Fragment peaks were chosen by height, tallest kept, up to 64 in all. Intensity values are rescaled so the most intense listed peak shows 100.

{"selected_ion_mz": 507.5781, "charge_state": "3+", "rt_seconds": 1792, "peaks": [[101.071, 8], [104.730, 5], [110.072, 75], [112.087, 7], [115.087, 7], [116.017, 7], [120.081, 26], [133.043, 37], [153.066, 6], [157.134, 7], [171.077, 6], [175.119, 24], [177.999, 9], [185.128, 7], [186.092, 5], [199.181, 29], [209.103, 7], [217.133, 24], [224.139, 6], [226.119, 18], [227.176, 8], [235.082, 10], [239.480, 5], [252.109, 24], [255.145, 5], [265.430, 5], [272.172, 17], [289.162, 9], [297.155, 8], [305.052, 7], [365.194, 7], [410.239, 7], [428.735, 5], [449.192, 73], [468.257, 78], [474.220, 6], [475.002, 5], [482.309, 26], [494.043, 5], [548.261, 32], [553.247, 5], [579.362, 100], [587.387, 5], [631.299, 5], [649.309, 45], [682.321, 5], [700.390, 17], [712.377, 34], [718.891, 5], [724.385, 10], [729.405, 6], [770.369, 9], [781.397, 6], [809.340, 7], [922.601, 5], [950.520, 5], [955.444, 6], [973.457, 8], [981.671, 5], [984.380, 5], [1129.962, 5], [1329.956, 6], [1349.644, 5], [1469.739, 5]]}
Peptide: [Gln->pyro-Glu]-QSLRPFC[Carbamidomethyl]TVC[Carbamidomethyl]NR - confident, 99%
Mods: cyclisation to pyroglutamate on the N-terminus, carbamidomethylation on C7 and carbamidomethylation on C10 | Molecular formula: C63H101N21O19S2 | Calculated monoisotopic mass: 1519.7024 Da | Backbone bonds with an ion: 7 of 11 | Protein: Cip1-interacting zinc finger protein (CIZ1, Q9ULV3) | Location: 681-692 | Taxon: Homo sapiens | Observed mass: 1519.712 Da | Residues whose order the peaks leave open: Q1-R4, P5-F6
Interpreted peaks:
imm Q	101.071
imm R-NH3	112.087
imm F	120.081
imm C(cam)	133.043
a2+	171.077
y1+	175.119
b4-NH3++	226.119
y2+	289.162
y3+	449.192
b4+	468.257
y4+	548.261
y5-H2O+	631.299
y5+	649.309
b6+	712.377
y6+	809.340
b8-H2O+	955.444
b8+	973.457

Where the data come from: Sampled organism(s): Homo sapiens. The sample: strain: U2OS; material: cells; method: Q Exactive HF; fraction: F6. Protein digestion was performed with trypsin. Precursor fragmentation: HCD.